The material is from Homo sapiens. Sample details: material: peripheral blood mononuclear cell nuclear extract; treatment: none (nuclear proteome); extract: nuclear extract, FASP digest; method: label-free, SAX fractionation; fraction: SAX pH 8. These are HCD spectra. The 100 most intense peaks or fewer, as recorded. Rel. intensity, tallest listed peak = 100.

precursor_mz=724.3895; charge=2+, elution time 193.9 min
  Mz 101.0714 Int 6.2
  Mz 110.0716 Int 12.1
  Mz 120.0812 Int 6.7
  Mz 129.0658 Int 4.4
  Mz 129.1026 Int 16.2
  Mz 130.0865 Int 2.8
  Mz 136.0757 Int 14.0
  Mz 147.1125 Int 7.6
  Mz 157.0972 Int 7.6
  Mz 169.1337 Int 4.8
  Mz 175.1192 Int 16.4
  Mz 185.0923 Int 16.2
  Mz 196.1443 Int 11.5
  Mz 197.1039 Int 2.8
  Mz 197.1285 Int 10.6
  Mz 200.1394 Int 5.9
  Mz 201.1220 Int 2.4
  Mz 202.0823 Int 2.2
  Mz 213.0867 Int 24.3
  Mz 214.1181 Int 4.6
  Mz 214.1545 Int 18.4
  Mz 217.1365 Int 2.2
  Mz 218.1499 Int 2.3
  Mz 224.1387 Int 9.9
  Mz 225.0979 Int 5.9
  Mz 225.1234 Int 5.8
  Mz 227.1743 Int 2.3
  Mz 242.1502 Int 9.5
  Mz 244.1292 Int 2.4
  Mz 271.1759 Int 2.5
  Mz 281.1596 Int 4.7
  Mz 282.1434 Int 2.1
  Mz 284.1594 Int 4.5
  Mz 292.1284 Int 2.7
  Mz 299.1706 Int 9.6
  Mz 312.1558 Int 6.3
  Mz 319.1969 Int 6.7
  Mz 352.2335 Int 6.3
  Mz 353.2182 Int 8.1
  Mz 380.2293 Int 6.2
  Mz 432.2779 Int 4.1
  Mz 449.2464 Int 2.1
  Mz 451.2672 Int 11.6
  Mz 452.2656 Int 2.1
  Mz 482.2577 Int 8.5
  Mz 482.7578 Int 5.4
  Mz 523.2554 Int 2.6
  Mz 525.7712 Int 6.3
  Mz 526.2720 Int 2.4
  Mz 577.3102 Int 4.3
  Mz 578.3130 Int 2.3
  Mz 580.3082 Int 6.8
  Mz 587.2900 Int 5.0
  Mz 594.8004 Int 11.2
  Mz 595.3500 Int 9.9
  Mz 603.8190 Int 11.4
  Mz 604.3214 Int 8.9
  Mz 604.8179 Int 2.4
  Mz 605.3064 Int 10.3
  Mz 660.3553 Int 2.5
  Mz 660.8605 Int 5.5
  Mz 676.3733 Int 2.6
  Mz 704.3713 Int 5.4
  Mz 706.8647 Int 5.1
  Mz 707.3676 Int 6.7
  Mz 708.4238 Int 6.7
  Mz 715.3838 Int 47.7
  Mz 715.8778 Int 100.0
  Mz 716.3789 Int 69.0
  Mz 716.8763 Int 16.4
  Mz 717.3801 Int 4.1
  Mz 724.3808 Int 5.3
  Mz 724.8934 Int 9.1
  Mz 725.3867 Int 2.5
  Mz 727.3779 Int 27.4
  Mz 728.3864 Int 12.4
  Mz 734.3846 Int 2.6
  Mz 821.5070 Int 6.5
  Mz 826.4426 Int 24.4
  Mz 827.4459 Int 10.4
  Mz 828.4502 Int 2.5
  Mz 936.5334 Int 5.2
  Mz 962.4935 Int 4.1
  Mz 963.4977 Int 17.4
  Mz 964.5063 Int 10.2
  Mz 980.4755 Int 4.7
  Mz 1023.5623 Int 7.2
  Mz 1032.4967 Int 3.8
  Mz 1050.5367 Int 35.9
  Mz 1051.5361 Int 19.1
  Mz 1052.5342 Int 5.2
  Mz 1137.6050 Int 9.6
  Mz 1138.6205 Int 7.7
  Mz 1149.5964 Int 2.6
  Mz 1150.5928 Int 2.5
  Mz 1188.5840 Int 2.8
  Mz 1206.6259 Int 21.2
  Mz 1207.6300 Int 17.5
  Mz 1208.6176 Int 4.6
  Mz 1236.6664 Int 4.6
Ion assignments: a1 (101.0714) | imm(H) (110.0716) | imm(F) (120.0812) | internal-GV-CO (129.1026) | imm(Y) (136.0757) | internal-GV (157.0972) | y1 (175.1192) | internal-SH-CO (197.1039) | a2 (214.1545) | b2-H2O (224.1387) | internal-SH (225.0979) | b2-NH3 (225.1234) | b2 (242.1502) | internal-GVS (244.1292) | a3 (271.1759) | b3-H2O (281.1596) | b3-NH3 (282.1434) | b3 (299.1706) | b4-H2O (380.2293) | y3 (451.2672) | y7^2 (482.2577) | y7^2 isotope (482.7578) | y8^2 (525.7712) | y8^2 isotope (526.2720) | y4 (580.3082) | y10^2 (603.8190) | y10^2 isotope (604.3214) | y10^2 2nd isotope (604.8179) | b6-NH3 (605.3064) | y11^2 (660.3553) | b7-NH3 (704.3713) | precursor-H2O^2 (715.3838) | precursor-NH3^2 (715.8778) | precursor-NH3^2 isotope (716.3789) | precursor-NH3^2 2nd isotope (716.8763) | precursor-NH3^2 3rd isotope (717.3801) | y5 (727.3779) | y5 isotope (728.3864) | y6 (826.4426) | y6 isotope (827.4459) | y6 2nd isotope (828.4502) | y7 (963.4977) | y7 isotope (964.5063) | b9-NH3 (980.4755) | y8 (1050.5367) | y8 isotope (1051.5361) | y8 2nd isotope (1052.5342) | y9 (1149.5964) | y9 isotope (1150.5928) | y10 (1206.6259) | y10 isotope (1207.6300)
Candidate sequences:
1) QLGVSHVFEYIR (confident, 99%)
Mods: none | Chemical formula: C67H102N18O18 | Calculated monoisotopic mass: 1446.7619 Da | Precursor mass error: +1.7 ppm | Share of listed intensity explained: 71% | Bond coverage: 10 of 11 | Source protein: Ras suppressor protein 1 (RSU1, Q15404) | Organism: Homo sapiens | Measured neutral mass: 1446.764 Da